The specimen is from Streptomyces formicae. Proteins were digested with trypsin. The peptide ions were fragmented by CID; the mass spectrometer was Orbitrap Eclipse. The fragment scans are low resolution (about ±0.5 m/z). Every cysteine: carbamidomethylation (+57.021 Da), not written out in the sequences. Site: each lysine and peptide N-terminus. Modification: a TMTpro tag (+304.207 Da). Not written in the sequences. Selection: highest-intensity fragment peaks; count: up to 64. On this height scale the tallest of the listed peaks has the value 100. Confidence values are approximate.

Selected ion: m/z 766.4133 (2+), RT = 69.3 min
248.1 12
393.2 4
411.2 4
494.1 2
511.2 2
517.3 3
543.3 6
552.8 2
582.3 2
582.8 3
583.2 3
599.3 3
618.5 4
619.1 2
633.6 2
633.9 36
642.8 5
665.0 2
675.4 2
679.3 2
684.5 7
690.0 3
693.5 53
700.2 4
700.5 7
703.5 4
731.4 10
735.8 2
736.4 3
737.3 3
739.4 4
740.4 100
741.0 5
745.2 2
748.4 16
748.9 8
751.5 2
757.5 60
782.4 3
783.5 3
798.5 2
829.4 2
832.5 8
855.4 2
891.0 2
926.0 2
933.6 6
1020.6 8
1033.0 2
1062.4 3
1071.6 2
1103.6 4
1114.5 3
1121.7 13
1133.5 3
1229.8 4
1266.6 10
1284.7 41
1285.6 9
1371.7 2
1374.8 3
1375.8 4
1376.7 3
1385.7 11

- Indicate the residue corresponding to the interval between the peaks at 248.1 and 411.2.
  It works out to 163.1, which fits tyrosine (Y) (residue mass 163.1).

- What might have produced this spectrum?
  IVSVETSTYTQ (99%)

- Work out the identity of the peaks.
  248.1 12 y2+
393.2 4 y3-H2O+
411.2 4 y3+
494.1 2 ?
511.2 2 ?
517.3 3 b2+
543.3 6 ?
552.8 2 ?
582.3 2 y5-NH3+
582.8 3 ?
583.2 3 ?
599.3 3 y5+
618.5 4 ?
619.1 2 ?
633.6 2 ?
633.9 36 ?
642.8 5 ?
665.0 2 ?
675.4 2 ?
679.3 2 ?
684.5 7 ?
690.0 3 ?
693.5 53 ?
700.2 4 ?
700.5 7 ?
703.5 4 b4+
731.4 10 ?
735.8 2 ?
736.4 3 ?
737.3 3 ?
739.4 4 ?
740.4 100 ?
741.0 5 ?
745.2 2 ?
748.4 16 ?
748.9 8 ?
751.5 2 ?
757.5 60 p-H2O++
782.4 3 ?
783.5 3 ?
798.5 2 ?
829.4 2 y7+
832.5 8 b5+
855.4 2 ?
891.0 2 ?
926.0 2 ?
933.6 6 b6+
1020.6 8 b7+
1033.0 2 ?
1062.4 3 ?
1071.6 2 ?
1103.6 4 b8-H2O+
1114.5 3 y10+
1121.7 13 b8+
1133.5 3 ?
1229.8 4 ?
1266.6 10 b9-H2O+
1284.7 41 b9+
1285.6 9 b9+ 13C
1371.7 2 ?
1374.8 3 ?
1375.8 4 ?
1376.7 3 ?
1385.7 11 b10+